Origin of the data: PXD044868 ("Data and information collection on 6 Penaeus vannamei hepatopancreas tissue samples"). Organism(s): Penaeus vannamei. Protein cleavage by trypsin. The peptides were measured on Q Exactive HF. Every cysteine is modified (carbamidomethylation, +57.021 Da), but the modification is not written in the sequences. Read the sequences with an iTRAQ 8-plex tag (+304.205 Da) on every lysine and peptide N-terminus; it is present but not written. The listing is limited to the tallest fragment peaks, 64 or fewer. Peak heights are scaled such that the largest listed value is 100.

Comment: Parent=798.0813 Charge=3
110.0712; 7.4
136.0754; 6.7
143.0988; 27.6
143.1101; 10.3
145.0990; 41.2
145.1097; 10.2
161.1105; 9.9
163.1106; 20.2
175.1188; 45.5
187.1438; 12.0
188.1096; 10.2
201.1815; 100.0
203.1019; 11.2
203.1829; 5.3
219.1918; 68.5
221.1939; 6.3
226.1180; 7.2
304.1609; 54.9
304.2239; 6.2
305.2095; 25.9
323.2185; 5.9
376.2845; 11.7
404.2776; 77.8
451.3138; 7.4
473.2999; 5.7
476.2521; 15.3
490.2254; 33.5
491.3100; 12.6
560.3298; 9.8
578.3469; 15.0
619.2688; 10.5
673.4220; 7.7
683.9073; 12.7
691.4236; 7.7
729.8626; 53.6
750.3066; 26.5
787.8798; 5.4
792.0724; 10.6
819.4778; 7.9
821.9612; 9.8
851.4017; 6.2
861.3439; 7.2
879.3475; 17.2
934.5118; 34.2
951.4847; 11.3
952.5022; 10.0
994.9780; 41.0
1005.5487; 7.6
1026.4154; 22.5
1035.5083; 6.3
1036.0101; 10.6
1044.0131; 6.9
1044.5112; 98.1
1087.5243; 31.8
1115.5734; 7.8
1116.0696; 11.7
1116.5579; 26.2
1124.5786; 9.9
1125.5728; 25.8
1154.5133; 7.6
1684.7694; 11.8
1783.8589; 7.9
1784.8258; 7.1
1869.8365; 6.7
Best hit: VSSIQDKFEMEGEER
Match confidence: 0.99
Other candidates: nothing close
Modifications: only the fixed ones
Elemental formula: C88[13C]14H166N26[15N]2O35S
Monoisotopic mass: 2391.2201 Da
Intensity explained: 46%
Backbone bonds with an ion: 13 of 14
Neutral mass: 2391.222 Da
Residues the ladder does not order: G12-E13
Ions assigned:
- 404.2776: b1
- 304.1609: y2
- 729.8626: y9 2+
- 175.1188: y1
- 994.9780: y14 2+
- 934.5118: b6
- 490.2254: y4
- 750.3066: y6
- 305.2095: intact tag
- 1026.4154: y8
- 879.3475: y7
- 578.3469: b3
- 683.9073: b7 2+
- 491.3100: b2
- 1684.7694: y11-NH3
- 376.2845: a1
- 792.0724: precursor-H2O 3+
- 619.2688: y5
- 560.3298: b3-H2O
- 821.9612: b9 2+
- 819.4778: b5
- 673.4220: b4-H2O
- 691.4236: b4
- 861.3439: y7-H2O
- 851.4017: y11 2+
- 473.2999: b2-H2O